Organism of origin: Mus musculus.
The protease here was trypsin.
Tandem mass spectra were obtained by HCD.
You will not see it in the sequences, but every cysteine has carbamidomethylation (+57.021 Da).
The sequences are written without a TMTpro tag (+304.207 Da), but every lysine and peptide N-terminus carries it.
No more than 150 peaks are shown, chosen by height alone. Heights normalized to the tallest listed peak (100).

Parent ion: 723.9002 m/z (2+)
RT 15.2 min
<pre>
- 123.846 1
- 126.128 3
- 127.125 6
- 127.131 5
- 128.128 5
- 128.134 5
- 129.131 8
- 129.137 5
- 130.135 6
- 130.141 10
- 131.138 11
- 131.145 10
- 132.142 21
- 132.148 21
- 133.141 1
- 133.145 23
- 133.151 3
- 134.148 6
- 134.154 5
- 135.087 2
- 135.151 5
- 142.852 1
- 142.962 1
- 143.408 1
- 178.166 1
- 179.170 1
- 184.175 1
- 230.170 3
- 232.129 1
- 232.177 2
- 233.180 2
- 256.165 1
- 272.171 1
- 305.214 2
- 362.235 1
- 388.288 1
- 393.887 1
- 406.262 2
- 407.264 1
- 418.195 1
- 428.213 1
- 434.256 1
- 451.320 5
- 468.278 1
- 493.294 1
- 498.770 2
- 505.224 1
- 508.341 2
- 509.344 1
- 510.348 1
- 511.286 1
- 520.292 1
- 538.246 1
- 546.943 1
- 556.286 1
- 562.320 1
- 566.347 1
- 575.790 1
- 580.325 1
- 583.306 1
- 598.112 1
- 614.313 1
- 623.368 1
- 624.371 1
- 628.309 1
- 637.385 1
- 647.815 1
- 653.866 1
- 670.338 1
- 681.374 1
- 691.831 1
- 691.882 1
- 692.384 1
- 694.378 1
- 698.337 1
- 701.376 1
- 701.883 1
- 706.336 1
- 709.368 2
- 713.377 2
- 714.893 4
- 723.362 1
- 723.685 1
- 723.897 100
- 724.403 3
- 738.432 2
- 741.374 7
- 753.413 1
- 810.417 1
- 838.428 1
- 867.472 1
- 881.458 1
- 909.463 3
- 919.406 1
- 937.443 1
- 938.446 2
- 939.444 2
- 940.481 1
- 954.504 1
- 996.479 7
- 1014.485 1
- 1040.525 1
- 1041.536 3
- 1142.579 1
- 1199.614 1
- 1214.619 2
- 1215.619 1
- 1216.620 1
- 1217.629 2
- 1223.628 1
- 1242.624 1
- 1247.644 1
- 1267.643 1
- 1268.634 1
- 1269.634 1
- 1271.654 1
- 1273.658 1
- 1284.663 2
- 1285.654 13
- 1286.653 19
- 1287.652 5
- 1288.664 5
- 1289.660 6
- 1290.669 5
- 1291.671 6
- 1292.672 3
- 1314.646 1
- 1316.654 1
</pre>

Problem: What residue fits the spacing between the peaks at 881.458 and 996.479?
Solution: The gap equals 115.021 and corresponds to aspartate (D), which has a residue mass of 115.027.

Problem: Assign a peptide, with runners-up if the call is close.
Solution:
1) TSSETADK: 99%

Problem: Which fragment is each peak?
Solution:
  451.320 y1
  566.347 y2
  637.385 y3
  738.432 y4
  867.472 y5
  954.504 y6
  1041.536 y7
  406.262 b1
  493.294 b2
  580.325 b3
  709.368 b4
  810.417 b5
  881.458 b6
  996.479 b7
  562.320 b3-H2O
  681.374 a4
  714.893 precursor-H2O++
  723.897 precursor++
  305.214 intact tag
  126.128 reporter ion
  127.125 reporter ion
  127.131 reporter ion
  128.128 reporter ion
  128.134 reporter ion
  129.131 reporter ion
  129.137 reporter ion
  130.135 reporter ion
  130.141 reporter ion
  131.138 reporter ion
  131.145 reporter ion
  132.142 reporter ion
  132.148 reporter ion
  133.141 reporter ion
  133.145 reporter ion
  133.151 reporter ion
  134.148 reporter ion
  134.154 reporter ion
  135.151 reporter ion
  407.264 b1 M+1
  724.403 precursor++ M+1